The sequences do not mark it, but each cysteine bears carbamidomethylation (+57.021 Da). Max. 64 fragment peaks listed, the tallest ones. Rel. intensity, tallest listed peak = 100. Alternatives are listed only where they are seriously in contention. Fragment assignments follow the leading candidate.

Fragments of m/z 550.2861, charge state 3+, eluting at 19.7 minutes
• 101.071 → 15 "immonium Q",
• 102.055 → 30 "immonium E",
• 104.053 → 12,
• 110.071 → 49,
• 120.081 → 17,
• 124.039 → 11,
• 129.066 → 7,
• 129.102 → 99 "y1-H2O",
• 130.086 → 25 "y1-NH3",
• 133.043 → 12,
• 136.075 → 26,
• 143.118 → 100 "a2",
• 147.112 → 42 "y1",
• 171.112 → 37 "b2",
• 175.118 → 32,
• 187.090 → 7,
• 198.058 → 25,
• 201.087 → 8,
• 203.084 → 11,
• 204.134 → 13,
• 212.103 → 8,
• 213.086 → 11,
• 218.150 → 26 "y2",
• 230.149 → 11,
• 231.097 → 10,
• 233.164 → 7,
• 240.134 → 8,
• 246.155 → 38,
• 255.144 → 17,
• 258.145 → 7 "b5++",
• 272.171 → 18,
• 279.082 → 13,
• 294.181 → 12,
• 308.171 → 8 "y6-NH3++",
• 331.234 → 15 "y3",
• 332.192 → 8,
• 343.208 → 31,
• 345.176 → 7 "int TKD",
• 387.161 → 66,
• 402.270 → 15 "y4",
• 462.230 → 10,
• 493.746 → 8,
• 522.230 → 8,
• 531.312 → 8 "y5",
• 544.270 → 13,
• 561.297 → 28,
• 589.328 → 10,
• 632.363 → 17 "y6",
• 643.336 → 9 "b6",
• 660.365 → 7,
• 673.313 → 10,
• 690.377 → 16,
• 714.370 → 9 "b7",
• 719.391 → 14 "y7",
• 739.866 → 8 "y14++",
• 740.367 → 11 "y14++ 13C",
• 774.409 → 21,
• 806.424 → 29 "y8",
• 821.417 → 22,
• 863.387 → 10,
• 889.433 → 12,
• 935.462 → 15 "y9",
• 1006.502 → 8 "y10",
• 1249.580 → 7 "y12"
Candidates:
#1 AVTKDQAESSTEAIAK: 0.99
Modifications: none
Formula: C68H117N19O28
Intensity explained: 46%
Bonds covered: 13 of 15
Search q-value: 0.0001
Source protein: Myosin-10-like (LOC116307794, A0A6P8J216)
Precursor neutral mass: 1647.836 Da
Order not fixed by the main ion series: A1-V2, T3-K4
Another precursor seems to contribute: NPDNVVTDAR, 2+, precursor 550.77. Ions: 175.118 (y1) | 212.103 (b2) | 246.155 (y2) | 462.230 (y4) | 561.297 (y5) | 660.365 (y6) | 774.409 (y7) | 889.433 (y8)

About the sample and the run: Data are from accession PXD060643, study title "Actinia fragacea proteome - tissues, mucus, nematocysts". The origin of the sample is Actinia fragacea. Recorded for this sample: material: nematocysts; extract: SDT buffer protein extract, trypsin digest. Enzyme used for proteolysis: trypsin. Recorded on Q Exactive HF.